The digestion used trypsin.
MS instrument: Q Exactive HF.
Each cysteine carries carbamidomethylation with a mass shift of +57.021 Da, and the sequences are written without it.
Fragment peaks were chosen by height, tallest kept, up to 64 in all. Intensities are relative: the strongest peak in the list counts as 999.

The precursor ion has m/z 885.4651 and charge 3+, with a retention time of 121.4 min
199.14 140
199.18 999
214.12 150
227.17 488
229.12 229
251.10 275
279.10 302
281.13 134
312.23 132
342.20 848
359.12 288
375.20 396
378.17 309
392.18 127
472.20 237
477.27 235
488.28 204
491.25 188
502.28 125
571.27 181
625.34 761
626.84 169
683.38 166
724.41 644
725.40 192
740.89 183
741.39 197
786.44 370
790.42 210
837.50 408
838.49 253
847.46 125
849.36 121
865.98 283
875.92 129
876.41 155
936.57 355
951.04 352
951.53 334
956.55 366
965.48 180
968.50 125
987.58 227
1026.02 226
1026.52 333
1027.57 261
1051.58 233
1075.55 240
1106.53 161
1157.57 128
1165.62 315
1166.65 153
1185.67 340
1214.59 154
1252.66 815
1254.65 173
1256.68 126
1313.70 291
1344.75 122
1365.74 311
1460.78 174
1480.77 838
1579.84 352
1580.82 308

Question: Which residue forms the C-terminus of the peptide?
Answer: It is arginine (R).

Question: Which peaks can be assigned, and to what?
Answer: y(3) 375.20, y(4) 488.28, y(5) 625.34, y(6) 724.41, y(7) 837.50, y(8) 936.57, y(9) 1051.58, y(10) 1165.62, y(11) 1252.66, y(11)++ 626.84, y(12) 1365.74, y(12)++ 683.38, y(13) 1480.77, y(13)++ 740.89, y(14) 1579.84, y(14)++ 790.42, y(17)++ 968.50, y(18)++ 1026.02, y(21)++ 1214.59, b(2) 227.17, b(3) 342.20, b(9) 1075.55, b(10)-NH3 1157.57, a(2) 199.18, LD internal 229.12, DY-CO internal 251.10, DY internal 279.10, VIV internal 312.23, DEN internal 359.12, DYV internal 378.17, LDY internal 392.18, DENL internal 472.20, LDYV internal 491.25, y(13)++ 13C 741.39, y(18)++ 13C 1026.52

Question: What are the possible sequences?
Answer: LLDYVDENLVDISNDVIVHIAER 0.99

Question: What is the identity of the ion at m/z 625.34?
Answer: At m/z 625.34: y(5), corresponding to the last 5 residues (HIAER), charge 1+.

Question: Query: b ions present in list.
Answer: b2, b3 and b9.

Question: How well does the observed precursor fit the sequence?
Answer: Against the calculated m/z of 885.4606, the error is +5.1 ppm.